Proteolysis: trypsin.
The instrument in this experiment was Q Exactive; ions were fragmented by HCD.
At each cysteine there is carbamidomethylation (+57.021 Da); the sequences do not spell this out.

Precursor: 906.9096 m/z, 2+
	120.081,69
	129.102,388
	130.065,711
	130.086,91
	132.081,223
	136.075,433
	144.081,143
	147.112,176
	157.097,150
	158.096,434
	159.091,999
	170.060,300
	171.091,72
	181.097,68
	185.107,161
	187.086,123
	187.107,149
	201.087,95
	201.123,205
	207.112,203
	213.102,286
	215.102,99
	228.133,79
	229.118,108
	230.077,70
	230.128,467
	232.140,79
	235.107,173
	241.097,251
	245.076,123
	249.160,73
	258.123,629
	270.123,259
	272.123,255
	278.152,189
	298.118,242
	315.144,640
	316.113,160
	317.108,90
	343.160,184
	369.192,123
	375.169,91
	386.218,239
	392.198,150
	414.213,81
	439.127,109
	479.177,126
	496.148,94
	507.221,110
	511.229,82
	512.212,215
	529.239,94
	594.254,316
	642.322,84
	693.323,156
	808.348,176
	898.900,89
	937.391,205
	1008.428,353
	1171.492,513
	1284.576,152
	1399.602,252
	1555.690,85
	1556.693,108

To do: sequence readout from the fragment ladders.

The precursor ion (m/z 906.9096, charge 2+) has a neutral mass of 1811.805 Da.

y series, read from the C-terminus, beginning at water plus a proton (19.018):
y1 147.112: +128.094 = K
y2 278.152: +131.040 = M
y3 392.198: +114.046 = N
y4 507.221: +115.023 = D
y5 594.254: +87.033 = S
y6 693.323: +99.069 = V
y7 808.348: +115.025 = D
y8 937.391: +129.043 = E
y9 1008.428: +71.037 = A
y10 1171.492: +163.064 = Y
y11 1284.576: +113.084 = L/I
y12 1399.602: +115.026 = D
y? 1555.690: +156.088 = possibly R, or G + V
MH+ exceeds the last y ion by 257.12, corresponding to possibly A + W, or E + K

The b series goes from the N-terminus, and its starting value is a proton (1.007):
b2 258.123: +257.116 = possibly A + W, or E + Q
b3 315.144: +57.021 = G
b4 414.213: +99.069 = V
b5 529.239: +115.026 = D
b6 642.322: +113.083 = L/I

That gives [257.116]GVDLYAEDVSDNMK; these steps do not settle the rest. Read L as L or I.

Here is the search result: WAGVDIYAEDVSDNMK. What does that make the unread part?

257.116 = WA (calculated 257.116)
Total: 1811.804 Da calculated, 1811.805 Da from the precursor.

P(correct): 0.99
Matched peaks:
| m/z | ion |
|---|---|
| 159.09 | imm. W |
| 315.14 | b3 |
| 258.12 | b2 |
| 1171.49 | y10 |
| 230.13 | a2 |
| 136.08 | imm. Y |
| 129.10 | y1-18 |
| 1008.43 | y9 |
| 594.25 | y5 |
| 272.12 | internal GVD |
| 1399.60 | y12 |
| 386.22 | a4 |
| 201.12 | internal DI-28 |
| 937.39 | y8 |
| 207.11 | internal YA-28 |
| 278.15 | y2 |
| 343.16 | internal AGVD |
| 147.11 | y1 |
| 808.35 | y7 |
| 235.11 | internal YA |
| 316.11 | internal AED |
| 693.32 | y6 |
| 1284.58 | y11 |
| 157.10 | internal GV |
| 392.20 | y3 |
| 187.11 | internal VS |
| 479.18 | internal YAED |
| 245.08 | internal ED |
| 507.22 | y4 |
| 229.12 | internal DI |
| 1556.69 | y14+i |
| 215.10 | internal VD |
| 201.09 | internal AE |
| 529.24 | b5 |
| 130.09 | y1-17 |
| 375.17 | y3-17 |
| 317.11 | internal SDN |
| 1555.69 | y14 |
| 642.32 | b6 |
| 511.23 | b5-18 |
| 414.21 | b4 |
| 228.13 | internal AGV |
| 230.08 | internal DN |